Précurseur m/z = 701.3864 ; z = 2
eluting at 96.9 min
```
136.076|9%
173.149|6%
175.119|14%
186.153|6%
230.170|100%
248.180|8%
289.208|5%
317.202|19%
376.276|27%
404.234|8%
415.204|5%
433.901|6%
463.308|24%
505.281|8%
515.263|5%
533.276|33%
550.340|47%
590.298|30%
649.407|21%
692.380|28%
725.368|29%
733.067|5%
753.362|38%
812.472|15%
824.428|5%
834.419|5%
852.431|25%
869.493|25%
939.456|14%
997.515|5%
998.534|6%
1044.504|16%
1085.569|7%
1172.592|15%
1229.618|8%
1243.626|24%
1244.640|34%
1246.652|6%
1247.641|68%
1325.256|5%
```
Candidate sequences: {"[TMT6plex]-SSEGYVSSK[TMT6plex]": "99%"}
Calculated monoisotopic mass: 1400.7553 Da | Error: +2.1 ppm | Share of listed intensity explained: 69% | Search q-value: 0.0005 | Protein match: Polymeric immunoglobulin receptor (PIGR, P01833) | Protein positions: 69-77 | Peptide ends: one end was not made by the enzyme | Stretches of unproven order: none
Annotation: 230.170: whole tag; 550.340: y3; 753.362: b5; 533.276: b3; 590.298: b4; 725.368: a5; 692.380: prec-H2O²⁺; 376.276: y1; 852.431: b6; 869.493: y6; 463.308: y2; 649.407: y4; 317.202: b1; 812.472: y5; 939.456: b7; 136.076: immonium Y; 404.234: b2; 505.281: a3; 1085.569: y8; 998.534: y7; 834.419: b6-H2O; 515.263: b3-H2O; 289.208: a1

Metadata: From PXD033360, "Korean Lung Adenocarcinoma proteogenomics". The specimen is from Homo sapiens. The enzyme used for digestion was trypsin. Precursors were fragmented using HCD; instrument: Q Exactive.